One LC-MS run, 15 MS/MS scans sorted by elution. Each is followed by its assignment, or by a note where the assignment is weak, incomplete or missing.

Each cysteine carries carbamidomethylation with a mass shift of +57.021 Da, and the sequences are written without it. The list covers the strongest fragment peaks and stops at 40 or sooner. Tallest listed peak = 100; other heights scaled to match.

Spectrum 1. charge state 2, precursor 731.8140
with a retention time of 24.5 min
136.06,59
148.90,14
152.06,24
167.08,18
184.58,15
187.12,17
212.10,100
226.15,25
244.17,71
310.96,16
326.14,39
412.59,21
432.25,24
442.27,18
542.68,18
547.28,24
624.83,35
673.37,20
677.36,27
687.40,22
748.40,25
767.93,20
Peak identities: 244.17 = y2; 442.27 = y4; 212.10 = b2; 326.14 = b3; 226.15 = y2-H2O
Best candidate: PNNSGEAPSS(ph)PTPK [45%] / PNNSGEAPS(ph)SPTPK [20%] / PNNS(ph)GEAPSSPTPK [10%]
Too few site-determining ions to place the modification firmly.
Neutral mass: 1461.613 Da

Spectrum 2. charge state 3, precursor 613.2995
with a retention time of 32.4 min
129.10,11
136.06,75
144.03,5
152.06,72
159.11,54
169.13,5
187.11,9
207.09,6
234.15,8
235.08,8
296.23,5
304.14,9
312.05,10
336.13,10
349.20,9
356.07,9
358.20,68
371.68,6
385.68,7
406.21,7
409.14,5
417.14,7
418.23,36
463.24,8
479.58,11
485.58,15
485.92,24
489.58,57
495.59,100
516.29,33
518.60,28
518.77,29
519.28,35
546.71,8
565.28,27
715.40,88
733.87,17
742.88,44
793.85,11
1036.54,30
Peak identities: 234.15 = y2; 418.23 = y4; 519.28 = y5; 715.40 = y7; 358.20 = y7++; 1036.54 = y10; 518.77 = y10++; 187.11 = b2; 129.10 = y1-H2O; 349.20 = y7-H2O++; 336.13 = b6-H2O++; 159.11 = a2
Best candidate: SVPS(ph)HTLPSHPVTPSSK [50%] / SVPSHT(ph)LPSHPVTPSSK [25%] / S(ph)VPSHTLPSHPVTPSSK [15%]
Too few site-determining ions to place the modification firmly.
Neutral mass: 1836.877 Da

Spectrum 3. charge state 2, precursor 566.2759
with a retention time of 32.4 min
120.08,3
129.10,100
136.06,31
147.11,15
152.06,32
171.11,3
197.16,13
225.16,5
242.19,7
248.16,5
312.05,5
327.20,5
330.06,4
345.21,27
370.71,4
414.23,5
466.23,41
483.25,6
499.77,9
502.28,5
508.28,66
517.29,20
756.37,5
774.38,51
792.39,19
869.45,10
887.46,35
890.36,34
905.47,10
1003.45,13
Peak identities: 147.11 = y1; 248.16 = y2; 345.21 = y3; 890.36 = y8; 1003.45 = y9; 242.19 = b2; 129.10 = y1-H2O; 327.20 = y3-H2O; 414.23 = y4-H3PO4; 792.39 = y8-H3PO4; 905.47 = y9-H3PO4; 225.16 = b2-NH3; 887.46 = b9-H3PO4; 517.29 = precursor-H3PO4++; 120.08 = imm(F)
Best candidate: KLGFSSS(ph)PTK [85%] / KLGFSS(ph)SPTK [5%] / KLGFS(ph)SSPTK [5%]
Too few site-determining ions to place the modification firmly.
Modifications: phosphorylation on S7 | Bonds covered: 5 of 9 | Neutral mass: 1130.537 Da | Specificity: one end was not made by the enzyme

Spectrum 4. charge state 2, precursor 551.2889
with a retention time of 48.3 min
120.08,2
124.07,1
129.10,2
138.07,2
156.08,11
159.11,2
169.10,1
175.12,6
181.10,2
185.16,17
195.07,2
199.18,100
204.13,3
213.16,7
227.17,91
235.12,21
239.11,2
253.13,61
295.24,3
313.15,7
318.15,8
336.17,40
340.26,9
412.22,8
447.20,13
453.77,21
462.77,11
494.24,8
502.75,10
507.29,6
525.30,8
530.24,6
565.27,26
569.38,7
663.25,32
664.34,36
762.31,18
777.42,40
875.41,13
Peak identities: 156.08 = y1; 253.13 = y2; 663.25 = y5; 762.31 = y6; 227.17 = b2; 340.26 = b3; 138.07 = y1-H2O; 235.12 = y2-H2O; 336.17 = y3-H3PO4; 565.27 = y5-H3PO4; 664.34 = y6-H3PO4; 777.42 = y7-H3PO4; 199.18 = a2; 185.16 = int(IV-CO); 213.16 = int(IV)
Best candidate: ILIVTQT(ph)PH [95%]
Modifications: phosphorylation on T7 | Bonds covered: 5 of 8 | Neutral mass: 1100.563 Da | Specificity: one end was not made by the enzyme

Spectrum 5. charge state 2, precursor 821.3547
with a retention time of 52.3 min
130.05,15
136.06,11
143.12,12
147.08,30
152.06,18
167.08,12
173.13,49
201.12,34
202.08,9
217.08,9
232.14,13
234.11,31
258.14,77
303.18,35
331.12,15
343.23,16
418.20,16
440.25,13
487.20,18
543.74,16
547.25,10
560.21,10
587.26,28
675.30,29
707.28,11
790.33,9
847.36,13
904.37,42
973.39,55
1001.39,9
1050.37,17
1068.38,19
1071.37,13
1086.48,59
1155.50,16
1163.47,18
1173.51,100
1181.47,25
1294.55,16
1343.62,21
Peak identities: 232.14 = y2; 303.18 = y3; 418.20 = y4; 547.25 = y5; 675.30 = y6; 790.33 = y7; 847.36 = y8; 904.37 = y9; 1071.37 = y10; 201.12 = b2; 258.14 = b3; 973.39 = y10-H3PO4; 487.20 = y10-H3PO4++; 1086.48 = y11-H3PO4; 543.74 = y11-H3PO4++; 1173.51 = y12-H3PO4; 587.26 = y12-H3PO4++; 1343.62 = y14-H3PO4; 440.25 = b5-H2O; 173.13 = a2
Best candidate: SLGLSLS(ph)GGDQEDAGR [90%]
Modifications: phosphorylation on S7 | Bonds covered: 11 of 15 | Neutral mass: 1640.695 Da

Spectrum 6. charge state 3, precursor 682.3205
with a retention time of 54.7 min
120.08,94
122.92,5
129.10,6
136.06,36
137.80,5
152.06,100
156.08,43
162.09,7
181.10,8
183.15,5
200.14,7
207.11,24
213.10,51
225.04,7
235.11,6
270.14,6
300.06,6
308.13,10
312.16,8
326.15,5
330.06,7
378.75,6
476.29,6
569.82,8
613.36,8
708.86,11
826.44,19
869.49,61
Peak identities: 156.08 = y1; 213.10 = y2; 312.16 = y3; 826.44 = y8; 708.86 = y13++; 235.11 = b2; 207.11 = a2; 120.08 = imm(F)
Best candidate: FSNIS(ph)PENHISLTNVVGH [85%]
Modifications: phosphorylation on S5 | Bonds covered: 6 of 17 | Neutral mass: 2043.940 Da | Specificity: one end was not made by the enzyme

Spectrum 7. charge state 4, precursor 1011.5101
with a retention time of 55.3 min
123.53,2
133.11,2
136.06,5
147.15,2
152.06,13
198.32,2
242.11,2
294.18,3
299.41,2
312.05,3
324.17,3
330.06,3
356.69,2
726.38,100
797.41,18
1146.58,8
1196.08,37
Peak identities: 1146.58 = y21++; 726.38 = b7
Best candidate: LVPDSDVEELLQ(deam)ILDAMDICARDLSSGTMVDVPALIK [35%] / LVPDSDVEELLQILDAMDICARDLSSGTMVDVPALIK picked at isotope +1 [10%]
A deamidated peptide is hard to tell from a heavier isotope of the unmodified one.
Neutral mass: 4042.011 Da

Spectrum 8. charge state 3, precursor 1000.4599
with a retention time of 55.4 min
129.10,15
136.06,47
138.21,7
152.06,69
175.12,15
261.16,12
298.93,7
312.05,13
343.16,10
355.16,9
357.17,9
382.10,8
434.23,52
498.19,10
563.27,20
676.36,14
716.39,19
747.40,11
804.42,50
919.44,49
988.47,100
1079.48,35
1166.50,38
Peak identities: 175.12 = y1; 434.23 = y4; 563.27 = y5; 676.36 = y6; 747.40 = y7; 804.42 = y8; 919.44 = y9; 1079.48 = y10; 1166.50 = y11; 343.16 = b4; 716.39 = b7; 261.16 = int(IF); 357.17 = int(AGDI)
Best candidate: VAGDIFLVEGTNNNSQSSSCN(deam)GALESTAR [90%]
Modifications: deamidation on N21 | Bonds covered: 11 of 28 | Neutral mass: 2998.358 Da

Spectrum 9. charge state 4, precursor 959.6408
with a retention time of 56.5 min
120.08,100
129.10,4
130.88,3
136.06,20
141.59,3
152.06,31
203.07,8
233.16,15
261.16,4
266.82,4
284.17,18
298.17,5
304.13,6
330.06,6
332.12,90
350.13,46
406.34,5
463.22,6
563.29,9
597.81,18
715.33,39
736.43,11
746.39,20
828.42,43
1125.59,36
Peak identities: 284.17 = y2; 715.33 = y6; 828.42 = y7; 1125.59 = y10; 563.29 = y10++; 203.07 = b2; 350.13 = b3; 463.22 = b4; 129.10 = y1-H2O; 597.81 = y11-H3PO4++; 746.39 = y14-H3PO4++; 332.12 = b3-H2O; 233.16 = int(FI-CO); 261.16 = int(FI); 120.08 = imm(F)
Best candidate: DSFIENS(ph)S(ph)SNCTSGSSKPNSPSIS(ph)PSILSNTEHK [30%] / DSFIENS(ph)SS(ph)NCTSGSSKPNSPSIS(ph)PSILSNTEHK [30%] / DSFIENSS(ph)S(ph)NCTSGSSKPNSPSIS(ph)PSILSNTEHK [30%]
Too few site-determining ions to place the modification firmly.
Neutral mass: 3834.534 Da

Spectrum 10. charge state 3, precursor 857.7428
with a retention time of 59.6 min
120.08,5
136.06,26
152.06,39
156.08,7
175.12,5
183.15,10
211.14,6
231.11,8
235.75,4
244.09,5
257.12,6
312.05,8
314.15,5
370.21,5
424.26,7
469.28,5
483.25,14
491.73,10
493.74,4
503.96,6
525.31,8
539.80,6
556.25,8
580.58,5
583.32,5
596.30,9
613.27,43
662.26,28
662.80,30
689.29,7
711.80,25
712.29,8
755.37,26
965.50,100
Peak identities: 156.08 = y1; 257.12 = y2; 370.21 = y3; 469.28 = y4; 583.32 = y5; 755.37 = y7; 965.50 = y9; 483.25 = y9++; 539.80 = y10++; 424.26 = b4; 525.31 = b5; 662.26 = b12++; 711.80 = b13++; 491.73 = b10-H3PO4++; 556.25 = b11-H3PO4++; 613.27 = b12-H3PO4++; 662.80 = b13-H3PO4++; 183.15 = int(PL-CO); 211.14 = int(PL); 244.09 = int(EN); 596.30 = int(PLGDNV)
Best candidate: RGPLTS(ph)GSDEENVALPLGDNVLTH [50%] / RGPLTSGS(ph)DEENVALPLGDNVLTH [45%]
Too few site-determining ions to place the modification firmly.
Neutral mass: 2570.207 Da

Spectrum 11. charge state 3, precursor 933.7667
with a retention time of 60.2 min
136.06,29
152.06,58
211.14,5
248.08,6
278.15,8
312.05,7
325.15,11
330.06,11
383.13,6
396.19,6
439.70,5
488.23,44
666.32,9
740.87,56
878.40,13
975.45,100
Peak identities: 666.32 = y6; 878.40 = y8; 439.70 = y8++; 975.45 = y9; 488.23 = y9++; 740.87 = y14++; 325.15 = y6-NH3++; 211.14 = int(PI)
Best candidate: GS(ph)NEDPILAPSGTPPPTIPPDETFGGR [25%] / GSNEDPILAPSGT(ph)PPPTIPPDETFGGR [15%] / GSNEDPILAPS(ph)GTPPPTIPPDETFGGR [15%]
Too few site-determining ions to place the modification firmly.
Neutral mass: 2798.278 Da

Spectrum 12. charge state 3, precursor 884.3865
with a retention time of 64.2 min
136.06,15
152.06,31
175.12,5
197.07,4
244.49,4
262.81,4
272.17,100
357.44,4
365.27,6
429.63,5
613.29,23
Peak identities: 175.12 = y1; 272.17 = y2; 613.29 = y5
Best candidate: ESENSGDSGYPSEKRGELDDPEPR picked at isotope +1 [55%]
Neutral mass: 2650.138 Da (M+1 peak)

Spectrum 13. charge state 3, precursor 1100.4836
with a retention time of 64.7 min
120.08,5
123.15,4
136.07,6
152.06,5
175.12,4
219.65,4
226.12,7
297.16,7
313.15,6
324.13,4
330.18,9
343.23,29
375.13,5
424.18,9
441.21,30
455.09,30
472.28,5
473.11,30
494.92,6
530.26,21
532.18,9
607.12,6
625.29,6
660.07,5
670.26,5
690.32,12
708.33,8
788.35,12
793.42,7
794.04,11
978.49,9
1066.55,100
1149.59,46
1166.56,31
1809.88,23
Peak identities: 343.23 = y3; 472.28 = y4; 793.42 = y7; 978.49 = y9; 1166.56 = y11; 1809.88 = y17; 1066.55 = y20++; 1149.59 = y22-H3PO4++; 226.12 = b3-H2O; 313.15 = b4-H3PO4; 441.21 = b5-H3PO4; 625.29 = b7-H3PO4; 120.08 = imm(F)
Best candidate: GSVS(ph)QPST(ph)PS(ph)PPKPTGIFQTSANSSFEPVK [35%] / GS(ph)VSQPST(ph)PS(ph)PPKPTGIFQTSANSSFEPVK [25%] / GSVS(ph)QPS(ph)TPS(ph)PPKPTGIFQTSANSSFEPVK [15%] / GS(ph)VSQPS(ph)TPS(ph)PPKPTGIFQTSANSSFEPVK [10%]
Too few site-determining ions to place the modification firmly.
Neutral mass: 3298.429 Da

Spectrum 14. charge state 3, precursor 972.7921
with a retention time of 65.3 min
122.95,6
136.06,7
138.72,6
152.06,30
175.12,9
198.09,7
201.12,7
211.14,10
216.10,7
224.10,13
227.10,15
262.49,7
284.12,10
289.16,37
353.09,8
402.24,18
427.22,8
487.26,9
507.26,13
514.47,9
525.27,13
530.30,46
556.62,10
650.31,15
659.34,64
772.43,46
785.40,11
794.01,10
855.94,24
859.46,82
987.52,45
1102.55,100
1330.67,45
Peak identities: 175.12 = y1; 289.16 = y2; 402.24 = y3; 530.30 = y4; 659.34 = y5; 772.43 = y6; 859.46 = y7; 987.52 = y8; 1102.55 = y9; 1330.67 = y11; 525.27 = b6; 855.94 = y15-H3PO4++; 507.26 = b6-H2O; 198.09 = int(QS-H2O); 201.12 = int(LS); 216.10 = int(QS); 227.10 = int(PE); 284.12 = int(GPE); 427.22 = int(PELS)
Best candidate: GAGPELSTGPSPGS(ph)PTLDIDQSIEQLNR [65%] / GAGPELSTGPS(ph)PGSPTLDIDQSIEQLNR [15%] / GAGPELSTGPSPGSPT(ph)LDIDQSIEQLNR [5%]
Too few site-determining ions to place the modification firmly.
Neutral mass: 2915.354 Da

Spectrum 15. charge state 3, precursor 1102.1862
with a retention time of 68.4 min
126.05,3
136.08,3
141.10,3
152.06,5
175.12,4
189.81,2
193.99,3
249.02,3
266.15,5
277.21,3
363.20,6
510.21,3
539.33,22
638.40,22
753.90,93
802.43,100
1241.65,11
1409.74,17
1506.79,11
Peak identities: 175.12 = y1; 539.33 = y5; 638.40 = y6; 1241.65 = y11; 1409.74 = y13; 1506.79 = y14; 753.90 = y14++; 802.43 = y15++; 266.15 = int(APP); 363.20 = int(APPP); 136.08 = imm(Y)
Best candidate: AAPPPDS(ph)PPAEDVYDVPPPAPDLYDVPPGLR [45%] / AAPPPDSPPAEDVY(ph)DVPPPAPDLYDVPPGLR [15%]
Too few site-determining ions to place the modification firmly.
Neutral mass: 3303.537 Da

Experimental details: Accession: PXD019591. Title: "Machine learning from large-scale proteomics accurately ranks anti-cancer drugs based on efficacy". Organism of origin: Homo sapiens. Recorded for this sample: material: cancer cell line. Cleaved with trypsin. Mass spectrometer: Q Exactive Plus.